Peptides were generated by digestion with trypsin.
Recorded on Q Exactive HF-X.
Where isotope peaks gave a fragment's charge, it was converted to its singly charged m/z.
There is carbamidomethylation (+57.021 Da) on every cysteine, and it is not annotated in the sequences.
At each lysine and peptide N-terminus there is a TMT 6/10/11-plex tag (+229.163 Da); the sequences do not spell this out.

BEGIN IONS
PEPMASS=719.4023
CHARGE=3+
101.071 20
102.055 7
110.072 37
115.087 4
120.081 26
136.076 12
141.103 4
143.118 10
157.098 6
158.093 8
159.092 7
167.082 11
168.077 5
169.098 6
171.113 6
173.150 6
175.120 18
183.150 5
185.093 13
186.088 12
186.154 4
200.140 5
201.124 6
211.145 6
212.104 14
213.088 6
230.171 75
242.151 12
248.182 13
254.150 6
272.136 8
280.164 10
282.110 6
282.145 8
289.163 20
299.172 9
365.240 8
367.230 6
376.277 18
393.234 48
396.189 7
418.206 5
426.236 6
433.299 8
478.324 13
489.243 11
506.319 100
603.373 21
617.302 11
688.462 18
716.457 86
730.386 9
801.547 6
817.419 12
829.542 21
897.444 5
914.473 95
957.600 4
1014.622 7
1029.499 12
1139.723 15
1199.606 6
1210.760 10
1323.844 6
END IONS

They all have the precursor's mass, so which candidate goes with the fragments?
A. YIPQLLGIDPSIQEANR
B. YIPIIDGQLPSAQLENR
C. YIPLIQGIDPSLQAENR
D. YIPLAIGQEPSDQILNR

Answer: C, YIPLIQGIDPSLQAENR. The b and y ion matches total 14 for A, 11 for B, 17 for C and 8 for D.

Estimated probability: 99%
Fragment assignments:
- Imm-Q, 101.071
- Imm-E, 102.055
- Imm-Y, 136.076
- GI-CO internal, 143.118
- PS-CO internal, 157.098
- y1-NH3, 158.093
- PS-H2O internal, 167.082
- GI internal, 171.113
- y1, 175.120
- IP-CO internal, 183.150
- PS internal, 185.093
- QG internal, 186.088
- SL internal, 201.124
- IP internal, 211.145
- DP internal, 213.088
- whole tag, 230.171
- IQ internal, 242.151
- y2-NH3, 272.136
- y2, 289.163
- IQG internal, 299.172
- a1, 365.240
- b1, 393.234
- y3, 418.206
- PSLQ internal, 426.236
- a2, 478.324
- y4, 489.243
- b2, 506.319
- b3, 603.373
- y5, 617.302
- a4, 688.462
- b4, 716.457
- y6, 730.386
- a5, 801.547
- y7, 817.419
- b5, 829.542
- y8-NH3, 897.444
- y8, 914.473
- b6, 957.600
- b7, 1014.622
- y9, 1029.499
- y11, 1199.606